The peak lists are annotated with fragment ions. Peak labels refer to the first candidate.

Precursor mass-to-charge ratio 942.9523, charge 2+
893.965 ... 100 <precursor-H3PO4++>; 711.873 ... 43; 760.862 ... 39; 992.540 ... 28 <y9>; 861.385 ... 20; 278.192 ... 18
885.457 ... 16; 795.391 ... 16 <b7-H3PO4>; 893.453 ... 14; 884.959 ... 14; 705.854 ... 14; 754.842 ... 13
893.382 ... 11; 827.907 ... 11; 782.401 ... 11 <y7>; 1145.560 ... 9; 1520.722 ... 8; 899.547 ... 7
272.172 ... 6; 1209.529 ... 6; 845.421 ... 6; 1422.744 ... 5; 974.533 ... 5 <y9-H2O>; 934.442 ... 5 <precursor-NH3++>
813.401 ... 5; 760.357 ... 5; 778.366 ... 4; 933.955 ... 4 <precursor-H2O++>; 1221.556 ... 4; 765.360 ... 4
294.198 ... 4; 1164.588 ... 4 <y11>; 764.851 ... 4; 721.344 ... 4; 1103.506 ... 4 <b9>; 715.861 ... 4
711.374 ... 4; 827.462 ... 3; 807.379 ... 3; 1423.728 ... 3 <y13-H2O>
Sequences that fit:
1. R[Label:13C(6)]NS[Phospho]R[Label:13C(6)]DGDPLPSSLSC[Carbamidomethyl]K[Label:2H(4)]: 60%
Neutral mass: 1883.890 Da

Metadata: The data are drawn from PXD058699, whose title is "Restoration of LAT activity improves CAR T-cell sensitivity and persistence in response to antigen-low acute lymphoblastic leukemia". The origin of the sample is Homo sapiens. Sample details: strain: Jurkat (CD22BBz CAR clone) co-incubated with NALM6; material: cells; time: 15 min co-incubation; extract: phosphopeptides (TiO2 and Fe-NTA enrichment); fraction: high pH fraction 6. The proteins underwent trypsin digestion. Instrument: Q Exactive HF-X; fragmentation: HCD.